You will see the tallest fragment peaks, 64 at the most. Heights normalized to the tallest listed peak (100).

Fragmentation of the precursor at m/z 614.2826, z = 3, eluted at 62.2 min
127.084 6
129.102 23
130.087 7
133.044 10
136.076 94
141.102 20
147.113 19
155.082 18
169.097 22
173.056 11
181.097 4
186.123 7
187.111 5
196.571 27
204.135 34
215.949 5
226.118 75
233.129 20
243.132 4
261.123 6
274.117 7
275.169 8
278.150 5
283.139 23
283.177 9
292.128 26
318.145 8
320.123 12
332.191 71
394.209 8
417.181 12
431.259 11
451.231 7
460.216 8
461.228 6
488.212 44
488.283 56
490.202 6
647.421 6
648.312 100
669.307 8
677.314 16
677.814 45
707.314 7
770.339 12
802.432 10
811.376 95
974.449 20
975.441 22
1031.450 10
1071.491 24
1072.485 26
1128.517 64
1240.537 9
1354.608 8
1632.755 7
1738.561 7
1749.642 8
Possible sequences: {"N(+0.98)GFPAPQGPYYC(+57.02)GVGAGK": "95%"}
Formula: C83H117N21O25S | Explained intensity: 80% | Backbone bonds with an ion: 15 of 17 | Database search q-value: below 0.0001 | Precursor neutral mass: 1839.826 Da | Residues the ladder does not order: N1-G2, P6-Q7
Peak annotations:
| m/z | ion |
|---|---|
| 129.102 | y1-H2O |
| 130.087 | y1-NH3 |
| 133.044 | imm. C(cam) |
| 136.076 | imm. Y |
| 141.102 | internal PA-CO |
| 147.113 | y1 |
| 155.082 | internal GP |
| 169.097 | internal PA |
| 173.056 | b2 |
| 186.123 | y2-H2O |
| 187.111 | y2-NH3 |
| 204.135 | y2 |
| 226.118 | internal PQ |
| 233.129 | internal PY-CO |
| 261.123 | internal PY |
| 275.169 | y3 |
| 283.139 | internal PQG |
| 292.128 | a3 |
| 318.145 | internal GPY |
| 320.123 | b3 |
| 332.191 | y4 |
| 394.209 | internal PAPQ |
| 417.181 | b4 |
| 431.259 | y5 |
| 451.231 | internal PAPQG |
| 460.216 | a5 |
| 488.212 | b5 |
| 488.283 | y6 |
| 648.312 | y7 |
| 677.314 | y13 2+ |
| 770.339 | b8 |
| 811.376 | y8 |
| 974.449 | y9 |
| 1071.491 | y10 |
| 1128.517 | y11 |

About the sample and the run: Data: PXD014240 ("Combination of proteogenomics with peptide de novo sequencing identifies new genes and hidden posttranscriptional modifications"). The analysed material came from Sordaria macrospora. Sample details: strain: R19027 (wild type); genotype: wild type; genome: PRJNA391581; material: mycelium; time: 7 days; medium: BMM liquid medium; method: trypsin digestion, pH 8. Digest: trypsin.